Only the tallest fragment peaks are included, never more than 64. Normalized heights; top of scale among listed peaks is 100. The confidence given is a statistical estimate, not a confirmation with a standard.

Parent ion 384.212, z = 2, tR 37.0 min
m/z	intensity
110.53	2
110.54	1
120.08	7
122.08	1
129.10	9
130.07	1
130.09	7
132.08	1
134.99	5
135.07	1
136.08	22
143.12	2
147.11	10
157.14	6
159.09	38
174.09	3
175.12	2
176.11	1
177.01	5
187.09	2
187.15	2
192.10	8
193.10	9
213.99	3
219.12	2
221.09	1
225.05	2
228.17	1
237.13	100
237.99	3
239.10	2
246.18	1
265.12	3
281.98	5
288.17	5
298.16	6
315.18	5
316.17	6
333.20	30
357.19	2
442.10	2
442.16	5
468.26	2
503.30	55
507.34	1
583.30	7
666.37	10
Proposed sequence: TYIGWK
Confidence: moderate
Neutral mass: 766.409 Da
What each peak is:
y1-H2O 129.10
y1-NH3 130.09
immonium Y 136.08
y1 147.11
immonium W 159.09
a2 237.13
b2 265.12
y2-H2O 315.18
y2-NH3 316.17
y2 333.20
int. IGW 357.19
y4 503.30
y5 666.37

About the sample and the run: The sample was obtained from Homo sapiens. Proteolytic enzyme: trypsin. Fragmentation | HCD.